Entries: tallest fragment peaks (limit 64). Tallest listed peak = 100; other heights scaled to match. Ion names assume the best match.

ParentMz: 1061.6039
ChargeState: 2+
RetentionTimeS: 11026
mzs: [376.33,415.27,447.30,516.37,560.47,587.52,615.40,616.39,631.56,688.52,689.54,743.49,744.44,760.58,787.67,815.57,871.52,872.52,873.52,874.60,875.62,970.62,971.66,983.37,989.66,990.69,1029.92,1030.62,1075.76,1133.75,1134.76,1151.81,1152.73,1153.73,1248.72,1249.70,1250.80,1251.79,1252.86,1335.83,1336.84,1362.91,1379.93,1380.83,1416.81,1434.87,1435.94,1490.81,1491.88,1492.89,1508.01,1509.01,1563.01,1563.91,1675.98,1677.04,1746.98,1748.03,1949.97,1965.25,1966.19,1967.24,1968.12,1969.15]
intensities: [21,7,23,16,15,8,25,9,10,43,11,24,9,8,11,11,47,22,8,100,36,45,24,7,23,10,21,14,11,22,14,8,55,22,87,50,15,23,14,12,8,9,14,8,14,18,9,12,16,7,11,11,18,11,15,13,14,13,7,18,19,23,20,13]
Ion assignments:
ion	m/z
y1	376.33
b2	415.27
y2	447.30
b3	516.37
y3	560.47
a4	587.52
b4	615.40
b4+i	616.39
y4	631.56
y5	688.52
y5+i	689.54
b5	743.49
b5+i	744.44
y6	787.67
b6	871.52
b6+i	872.52
y7	874.60
y7+i	875.62
b7	970.62
y8	989.66
y8+i	990.69
b8	1133.75
b8+i	1134.76
y9	1152.73
y9+i	1153.73
b9	1248.72
b9+i	1249.70
y10	1251.79
y10+i	1252.86
b10	1335.83
b10+i	1336.84
y11	1379.93
y11+i	1380.83
b11-18	1416.81
b11	1434.87
b11+i	1435.94
y12-17	1490.81
b12	1491.88
b12+i	1492.89
y12	1508.01
y12+i	1509.01
b14	1675.98
b14+i	1677.04
b15	1746.98
b15+i	1748.03
Candidate: [TMT6plex]-GQTVQQVYN[Deamidated]SVGALAK[TMT6plex]
Match probability: 99%
Share of listed intensity explained: 79%
Residues whose order the peaks leave open: G1-Q2

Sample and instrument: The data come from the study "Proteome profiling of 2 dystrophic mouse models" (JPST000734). Biological source: Mus musculus. Sample conditions: strain: C57BL/6 background; material: tibialis anterior muscle; health: mixed: healthy and Duchenne muscular dystrophy models; time: 16 weeks of age; multiplexed genotypes: wild type, mdx, mdx52 (3 mice each). The peptides result from digestion with trypsin. Fragmentation was carried out by CID, with Q Exactive as the instrument. The fragment scans are low resolution (about ±0.5 m/z).